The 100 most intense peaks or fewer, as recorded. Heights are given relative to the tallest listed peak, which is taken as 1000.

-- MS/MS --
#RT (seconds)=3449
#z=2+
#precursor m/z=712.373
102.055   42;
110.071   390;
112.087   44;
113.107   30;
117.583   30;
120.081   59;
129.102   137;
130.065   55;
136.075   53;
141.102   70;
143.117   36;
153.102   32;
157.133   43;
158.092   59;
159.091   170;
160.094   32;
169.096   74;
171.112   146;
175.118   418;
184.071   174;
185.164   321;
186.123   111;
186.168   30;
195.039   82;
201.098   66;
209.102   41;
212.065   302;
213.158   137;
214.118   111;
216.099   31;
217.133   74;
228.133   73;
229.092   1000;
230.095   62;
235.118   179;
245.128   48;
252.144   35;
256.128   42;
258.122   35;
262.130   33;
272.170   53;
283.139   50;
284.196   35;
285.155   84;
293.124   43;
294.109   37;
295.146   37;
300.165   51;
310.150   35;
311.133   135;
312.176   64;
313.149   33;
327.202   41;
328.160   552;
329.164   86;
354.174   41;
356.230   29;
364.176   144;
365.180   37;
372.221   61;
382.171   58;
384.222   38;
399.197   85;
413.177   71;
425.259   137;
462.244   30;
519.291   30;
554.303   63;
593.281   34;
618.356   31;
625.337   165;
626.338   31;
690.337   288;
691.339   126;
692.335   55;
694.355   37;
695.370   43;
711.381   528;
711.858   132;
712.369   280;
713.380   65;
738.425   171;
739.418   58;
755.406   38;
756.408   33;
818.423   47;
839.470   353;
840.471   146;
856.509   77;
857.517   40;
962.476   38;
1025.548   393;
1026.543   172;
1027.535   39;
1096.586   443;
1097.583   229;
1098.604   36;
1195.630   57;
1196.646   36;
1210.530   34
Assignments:
175.118: y1+ +R
312.176: y2+ +H
425.259: y3+ +L
554.303: y4+ +E
625.337: y5+ +A
738.425: y6+ +I
839.470: y7+ +T
1025.548: y8+ +W
1096.586: y9+ +A
229.092: b2+ +NN
328.160: b3+ +V
399.197: b4+ +A
158.092: y1-NH3+
212.065: b2-NH3+
310.150: b3-H2O+
311.133: b3-NH3+
382.171: b4-NH3+
201.098: a2+
300.165: a3+
712.369: prec++
143.117: int. VA-CO
171.112: int. VA
186.123: int. NV-CO
214.118: int. NV
258.122: int. AW
285.155: int. NVA
102.055: immonium E
110.071: immonium H
112.087: immonium R-NH3
159.091: immonium W
160.094: immonium W M+1
230.095: b2+ M+1
329.164: b3+ M+1
626.338: y5+ M+1
840.471: y7+ M+1
1026.543: y8+ M+1
1097.583: y9+ M+1
Peptide: NNVAWTIAELHR
ID confidence: 99%
PTMs: none
Elemental formula: C63H98N20O18
Theoretical neutral mass: 1422.7368 Da
Share of listed intensity explained: 60%
Taxon: Nitrospira moscoviensis
Order not shown by the fragments: none

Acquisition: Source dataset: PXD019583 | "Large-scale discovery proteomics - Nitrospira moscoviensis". Sample: Nitrospira moscoviensis. Sample details: run type: fraction series; strain: M-1; genome: NZ_CP011801.1; material: cells; medium: NOB mineral salts medium with nitrite; setting: membrane bioreactor, steady state; extract: soluble protein fraction, high pH reversed-phase fractionated; fraction: high pH fraction 6. The proteins underwent trypsin digestion. The data come from Q Exactive.